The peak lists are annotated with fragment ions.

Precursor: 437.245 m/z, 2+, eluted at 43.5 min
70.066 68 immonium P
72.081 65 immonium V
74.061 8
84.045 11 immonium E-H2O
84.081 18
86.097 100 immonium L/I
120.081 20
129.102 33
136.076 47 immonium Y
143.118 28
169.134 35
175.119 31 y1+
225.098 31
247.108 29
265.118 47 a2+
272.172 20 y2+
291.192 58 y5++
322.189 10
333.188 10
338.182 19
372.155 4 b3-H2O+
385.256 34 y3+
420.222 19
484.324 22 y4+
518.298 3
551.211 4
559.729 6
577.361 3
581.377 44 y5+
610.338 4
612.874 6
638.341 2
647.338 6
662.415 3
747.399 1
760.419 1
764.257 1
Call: EYPVLPR [0.99]
Mods: none; Calculated monoisotopic mass: 872.4756 Da; Share of listed intensity explained: 65%; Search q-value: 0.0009; From protein: BCLAF1 and THRAP3 family member 3 (Bclaf3, A2AG58); Protein's organism: Mus musculus; Neutral mass: 872.475 Da

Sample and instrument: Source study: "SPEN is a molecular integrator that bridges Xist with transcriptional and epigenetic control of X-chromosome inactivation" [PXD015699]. The biological source of the sample is Mus musculus. Recorded for this sample: material: nuclear extract; extract: GFP-trap immunoprecipitate. The proteins underwent trypsin digestion. Acquisition: HCD on Q Exactive HF-X.